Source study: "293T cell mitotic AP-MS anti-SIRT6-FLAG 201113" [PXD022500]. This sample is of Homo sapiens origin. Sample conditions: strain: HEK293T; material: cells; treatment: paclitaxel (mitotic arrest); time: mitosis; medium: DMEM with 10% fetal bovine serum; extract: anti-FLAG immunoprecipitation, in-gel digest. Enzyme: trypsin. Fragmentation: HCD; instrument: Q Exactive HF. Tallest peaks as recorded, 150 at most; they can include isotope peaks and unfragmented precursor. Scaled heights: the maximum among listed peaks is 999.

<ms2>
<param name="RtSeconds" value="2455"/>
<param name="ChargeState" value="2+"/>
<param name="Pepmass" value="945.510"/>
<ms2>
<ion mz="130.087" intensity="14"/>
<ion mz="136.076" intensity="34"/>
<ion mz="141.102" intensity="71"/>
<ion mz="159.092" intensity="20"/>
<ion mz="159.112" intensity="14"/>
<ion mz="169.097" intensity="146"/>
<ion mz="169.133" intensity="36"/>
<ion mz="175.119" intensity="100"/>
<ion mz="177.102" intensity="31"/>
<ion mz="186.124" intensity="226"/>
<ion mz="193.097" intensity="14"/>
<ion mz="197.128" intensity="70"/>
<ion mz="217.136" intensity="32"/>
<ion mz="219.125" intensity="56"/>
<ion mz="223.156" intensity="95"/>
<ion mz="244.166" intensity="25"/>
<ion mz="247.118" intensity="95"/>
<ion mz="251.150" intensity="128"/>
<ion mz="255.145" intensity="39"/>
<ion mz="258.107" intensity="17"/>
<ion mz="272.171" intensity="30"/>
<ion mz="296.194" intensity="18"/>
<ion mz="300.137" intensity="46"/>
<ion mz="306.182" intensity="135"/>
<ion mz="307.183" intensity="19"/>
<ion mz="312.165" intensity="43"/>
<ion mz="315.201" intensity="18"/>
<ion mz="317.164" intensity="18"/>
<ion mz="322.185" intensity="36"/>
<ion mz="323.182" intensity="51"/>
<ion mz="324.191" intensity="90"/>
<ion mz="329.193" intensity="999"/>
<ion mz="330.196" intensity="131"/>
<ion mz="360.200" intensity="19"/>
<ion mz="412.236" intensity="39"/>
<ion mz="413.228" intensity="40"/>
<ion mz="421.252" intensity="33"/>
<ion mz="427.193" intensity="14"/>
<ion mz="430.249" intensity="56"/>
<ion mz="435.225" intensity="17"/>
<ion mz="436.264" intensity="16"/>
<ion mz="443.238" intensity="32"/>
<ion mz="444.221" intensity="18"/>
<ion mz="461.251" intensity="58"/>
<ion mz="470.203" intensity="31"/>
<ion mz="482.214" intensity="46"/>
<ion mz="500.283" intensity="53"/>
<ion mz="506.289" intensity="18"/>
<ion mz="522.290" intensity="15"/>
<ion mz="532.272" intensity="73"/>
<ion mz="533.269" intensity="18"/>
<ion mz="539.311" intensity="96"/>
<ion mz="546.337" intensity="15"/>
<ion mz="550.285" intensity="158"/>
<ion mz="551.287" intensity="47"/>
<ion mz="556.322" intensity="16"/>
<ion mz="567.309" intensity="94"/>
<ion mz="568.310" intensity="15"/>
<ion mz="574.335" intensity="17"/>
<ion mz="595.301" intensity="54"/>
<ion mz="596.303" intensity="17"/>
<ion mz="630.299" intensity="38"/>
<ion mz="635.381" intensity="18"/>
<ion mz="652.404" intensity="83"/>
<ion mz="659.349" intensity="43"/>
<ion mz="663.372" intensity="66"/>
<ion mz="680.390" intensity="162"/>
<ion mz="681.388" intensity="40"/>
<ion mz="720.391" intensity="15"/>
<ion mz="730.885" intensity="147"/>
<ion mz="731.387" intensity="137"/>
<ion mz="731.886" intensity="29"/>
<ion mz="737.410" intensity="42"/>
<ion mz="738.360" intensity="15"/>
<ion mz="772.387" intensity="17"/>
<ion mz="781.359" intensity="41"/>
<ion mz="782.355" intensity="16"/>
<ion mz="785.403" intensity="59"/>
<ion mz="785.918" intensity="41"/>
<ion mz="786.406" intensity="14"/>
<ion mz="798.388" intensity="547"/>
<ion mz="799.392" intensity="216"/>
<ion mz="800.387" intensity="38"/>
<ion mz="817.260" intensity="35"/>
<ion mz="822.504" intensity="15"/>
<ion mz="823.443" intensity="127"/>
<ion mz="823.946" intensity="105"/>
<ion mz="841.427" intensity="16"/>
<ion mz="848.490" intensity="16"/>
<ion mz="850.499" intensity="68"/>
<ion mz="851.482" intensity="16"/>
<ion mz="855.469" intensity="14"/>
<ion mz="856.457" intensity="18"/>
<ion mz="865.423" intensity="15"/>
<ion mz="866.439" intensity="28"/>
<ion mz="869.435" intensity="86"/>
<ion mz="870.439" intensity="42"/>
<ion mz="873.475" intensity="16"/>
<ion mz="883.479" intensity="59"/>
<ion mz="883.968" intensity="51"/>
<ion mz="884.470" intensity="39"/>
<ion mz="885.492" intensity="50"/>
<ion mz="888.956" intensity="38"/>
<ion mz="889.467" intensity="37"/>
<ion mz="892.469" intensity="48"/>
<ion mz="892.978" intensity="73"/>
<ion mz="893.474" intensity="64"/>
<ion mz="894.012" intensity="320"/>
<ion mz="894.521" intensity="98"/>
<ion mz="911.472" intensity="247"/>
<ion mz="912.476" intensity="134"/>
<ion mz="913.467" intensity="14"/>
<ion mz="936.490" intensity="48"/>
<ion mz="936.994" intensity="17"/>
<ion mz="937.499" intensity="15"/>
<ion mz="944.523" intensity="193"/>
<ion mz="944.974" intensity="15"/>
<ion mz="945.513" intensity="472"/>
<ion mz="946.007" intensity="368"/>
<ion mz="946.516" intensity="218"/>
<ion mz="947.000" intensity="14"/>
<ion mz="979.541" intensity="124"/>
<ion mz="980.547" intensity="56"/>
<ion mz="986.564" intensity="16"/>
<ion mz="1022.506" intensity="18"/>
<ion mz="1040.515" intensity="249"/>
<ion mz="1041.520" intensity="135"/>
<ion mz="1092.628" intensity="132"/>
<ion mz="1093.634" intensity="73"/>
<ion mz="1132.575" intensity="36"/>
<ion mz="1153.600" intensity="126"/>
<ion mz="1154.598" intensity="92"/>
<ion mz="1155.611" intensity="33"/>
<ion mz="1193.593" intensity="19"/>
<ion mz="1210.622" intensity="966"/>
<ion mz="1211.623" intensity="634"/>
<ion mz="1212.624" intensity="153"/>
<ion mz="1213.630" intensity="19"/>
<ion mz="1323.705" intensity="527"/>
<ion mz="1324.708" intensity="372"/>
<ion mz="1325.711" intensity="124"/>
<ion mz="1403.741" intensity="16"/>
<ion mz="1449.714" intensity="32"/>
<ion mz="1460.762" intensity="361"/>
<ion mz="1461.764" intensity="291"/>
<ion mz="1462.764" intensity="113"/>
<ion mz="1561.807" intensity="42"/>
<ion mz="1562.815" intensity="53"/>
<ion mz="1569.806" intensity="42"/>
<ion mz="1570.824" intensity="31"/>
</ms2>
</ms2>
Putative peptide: no reliable match
Observed mass: 1889.005 Da